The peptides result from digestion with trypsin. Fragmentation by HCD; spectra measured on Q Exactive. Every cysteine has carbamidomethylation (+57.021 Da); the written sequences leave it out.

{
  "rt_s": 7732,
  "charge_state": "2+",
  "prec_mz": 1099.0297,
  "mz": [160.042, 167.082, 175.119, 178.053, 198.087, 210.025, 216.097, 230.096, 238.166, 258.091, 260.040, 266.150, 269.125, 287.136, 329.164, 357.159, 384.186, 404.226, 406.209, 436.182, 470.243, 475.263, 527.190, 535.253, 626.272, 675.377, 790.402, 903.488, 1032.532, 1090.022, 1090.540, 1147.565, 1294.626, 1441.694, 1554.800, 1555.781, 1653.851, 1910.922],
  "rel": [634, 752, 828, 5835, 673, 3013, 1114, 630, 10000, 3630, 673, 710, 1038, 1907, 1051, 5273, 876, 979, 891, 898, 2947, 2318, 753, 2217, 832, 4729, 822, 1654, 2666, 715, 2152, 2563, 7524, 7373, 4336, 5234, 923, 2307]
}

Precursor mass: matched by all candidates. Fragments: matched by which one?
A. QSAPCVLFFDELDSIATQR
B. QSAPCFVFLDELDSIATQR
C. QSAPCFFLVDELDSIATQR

Choice A (QSAPCVLFFDELDSIATQR). b and y ions that find a matching peak: 16 for A, 13 for B and 13 for C.

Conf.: 99%
What each peak is: y1 = 175.119 | y3 = 404.226 | y4 = 475.263 | y6 = 675.377 | y7 = 790.402 | y8 = 903.488 | y9 = 1032.532 | y10 = 1147.565 | y11 = 1294.626 | y12 = 1441.694 | y13 = 1554.800 | y14 = 1653.851 | y16 = 1910.922 | b2 = 216.097 | b3 = 287.136 | b4 = 384.186 | b2-H2O = 198.087 | b3-H2O = 269.125 | b5-NH3 = 527.190 | parent-H2O^2 = 1090.022 | int. PC-CO = 230.096 | int. PC = 258.091 | int. PCV = 357.159 | int. PCVL = 470.243